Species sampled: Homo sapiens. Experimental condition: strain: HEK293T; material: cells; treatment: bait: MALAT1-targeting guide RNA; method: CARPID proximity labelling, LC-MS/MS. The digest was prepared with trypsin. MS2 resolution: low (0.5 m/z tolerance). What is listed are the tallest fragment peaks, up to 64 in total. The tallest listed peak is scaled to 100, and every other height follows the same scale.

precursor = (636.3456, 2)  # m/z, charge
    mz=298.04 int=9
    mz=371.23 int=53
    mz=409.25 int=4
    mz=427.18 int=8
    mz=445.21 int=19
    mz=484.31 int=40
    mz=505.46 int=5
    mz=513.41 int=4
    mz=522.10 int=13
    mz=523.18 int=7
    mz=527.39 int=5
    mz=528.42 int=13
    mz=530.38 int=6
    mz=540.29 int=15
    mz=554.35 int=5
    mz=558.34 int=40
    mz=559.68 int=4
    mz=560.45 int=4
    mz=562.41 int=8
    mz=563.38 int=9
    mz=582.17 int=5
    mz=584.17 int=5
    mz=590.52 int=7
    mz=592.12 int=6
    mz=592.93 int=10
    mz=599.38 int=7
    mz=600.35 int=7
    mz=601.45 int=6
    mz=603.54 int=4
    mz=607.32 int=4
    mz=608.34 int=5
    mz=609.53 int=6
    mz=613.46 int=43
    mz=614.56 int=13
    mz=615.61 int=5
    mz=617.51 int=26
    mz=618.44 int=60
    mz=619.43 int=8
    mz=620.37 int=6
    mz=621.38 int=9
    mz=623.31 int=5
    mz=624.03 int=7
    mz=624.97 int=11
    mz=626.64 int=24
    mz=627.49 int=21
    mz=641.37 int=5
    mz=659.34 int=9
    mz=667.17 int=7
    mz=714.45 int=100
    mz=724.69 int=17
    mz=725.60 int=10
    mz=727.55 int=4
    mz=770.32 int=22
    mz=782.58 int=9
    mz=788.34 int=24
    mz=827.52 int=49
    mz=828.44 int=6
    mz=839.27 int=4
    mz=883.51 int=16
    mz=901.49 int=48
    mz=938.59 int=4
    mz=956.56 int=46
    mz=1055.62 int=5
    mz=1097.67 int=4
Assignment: N(deam)TVEITELPVR - 0.99
Modifications: deamidation on N1
Chemical formula: C55H94N14O20
Intensity explained: 61%
Source protein: DNA topoisomerase 2-beta (TOP2B, Q02880)
Residues: 940-950
Observed mass: 1270.677 Da
Residues whose order the peaks leave open: N1-T2, P9-V10
Identified fragments:
    mz=298.04 int=9 = unknown
    mz=371.23 int=53 = y3
    mz=409.25 int=4 = unknown
    mz=427.18 int=8 = b4-18
    mz=445.21 int=19 = b4
    mz=484.31 int=40 = y4
    mz=505.46 int=5 = unknown
    mz=513.41 int=4 = unknown
    mz=522.10 int=13 = unknown
    mz=523.18 int=7 = unknown
    mz=527.39 int=5 = unknown
    mz=528.42 int=13 = y9(2+)
    mz=530.38 int=6 = a5
    mz=540.29 int=15 = b5-18
    mz=554.35 int=5 = unknown
    mz=558.34 int=40 = b5
    mz=559.68 int=4 = unknown
    mz=560.45 int=4 = unknown
    mz=562.41 int=8 = unknown
    mz=563.38 int=9 = unknown
    mz=582.17 int=5 = unknown
    mz=584.17 int=5 = unknown
    mz=590.52 int=7 = unknown
    mz=592.12 int=6 = unknown
    mz=592.93 int=10 = unknown
    mz=599.38 int=7 = unknown
    mz=600.35 int=7 = unknown
    mz=601.45 int=6 = unknown
    mz=603.54 int=4 = unknown
    mz=607.32 int=4 = unknown
    mz=608.34 int=5 = unknown
    mz=609.53 int=6 = unknown
    mz=613.46 int=43 = y5
    mz=614.56 int=13 = y5 13C
    mz=615.61 int=5 = unknown
    mz=617.51 int=26 = unknown
    mz=618.44 int=60 = unknown
    mz=619.43 int=8 = unknown
    mz=620.37 int=6 = unknown
    mz=621.38 int=9 = unknown
    mz=623.31 int=5 = unknown
    mz=624.03 int=7 = unknown
    mz=624.97 int=11 = unknown
    mz=626.64 int=24 = unknown
    mz=627.49 int=21 = unknown
    mz=641.37 int=5 = b6-18
    mz=659.34 int=9 = b6
    mz=667.17 int=7 = unknown
    mz=714.45 int=100 = y6
    mz=724.69 int=17 = unknown
    mz=725.60 int=10 = unknown
    mz=727.55 int=4 = unknown
    mz=770.32 int=22 = b7-18
    mz=782.58 int=9 = unknown
    mz=788.34 int=24 = b7
    mz=827.52 int=49 = y7
    mz=828.44 int=6 = y7 13C
    mz=839.27 int=4 = unknown
    mz=883.51 int=16 = b8-18
    mz=901.49 int=48 = b8
    mz=938.59 int=4 = y8-18
    mz=956.56 int=46 = y8
    mz=1055.62 int=5 = y9
    mz=1097.67 int=4 = b10